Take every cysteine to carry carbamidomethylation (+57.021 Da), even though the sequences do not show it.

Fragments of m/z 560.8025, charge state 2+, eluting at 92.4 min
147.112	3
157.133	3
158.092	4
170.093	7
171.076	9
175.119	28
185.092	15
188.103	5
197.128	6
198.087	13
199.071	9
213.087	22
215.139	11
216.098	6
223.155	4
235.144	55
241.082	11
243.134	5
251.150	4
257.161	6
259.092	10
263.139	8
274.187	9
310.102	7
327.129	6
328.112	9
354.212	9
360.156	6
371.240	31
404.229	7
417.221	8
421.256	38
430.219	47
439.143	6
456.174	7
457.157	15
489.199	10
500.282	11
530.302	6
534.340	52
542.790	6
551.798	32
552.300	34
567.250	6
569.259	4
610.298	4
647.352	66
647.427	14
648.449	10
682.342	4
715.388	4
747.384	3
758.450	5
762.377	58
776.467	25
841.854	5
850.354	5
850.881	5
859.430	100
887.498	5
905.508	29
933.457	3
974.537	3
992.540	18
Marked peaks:
175.12,y1+
274.19,y2+
421.26,y3+
534.34,y4+
647.43,y5+
776.47,y6+
905.51,y7+
992.54,y8+
216.10,b2+
158.09,y1-NH3+
257.16,y2-NH3+
404.23,y3-NH3+
758.45,y6-H2O+
887.50,y7-H2O+
974.54,y8-H2O+
198.09,b2-H2O+
199.07,b2-NH3+
327.13,b3-H2O+
328.11,b3-NH3+
456.17,b4-H2O+
457.16,b4-NH3+
569.26,b5-H2O+
682.34,b6-H2O+
188.10,a2+
551.80,prec-H2O++
552.30,prec-H2O++ isotope
Interpretation: QSEEIIFVR, probability 0.99
Theoretical neutral mass: 1119.5924 Da | Bonds covered: 8 of 8 | Organism: Bdellovibrio bacteriovorus | Measured neutral mass: 1119.590 Da | Stretches of unproven order: none

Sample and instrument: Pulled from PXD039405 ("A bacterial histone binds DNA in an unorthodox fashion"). The sample: organism: Bdellovibrio bacteriovorus; material: cells; extract: whole cell extract; method: Q Exactive, HCD, 120 min gradient. Proteolysis: trypsin. Note that fragmentation was by HCD.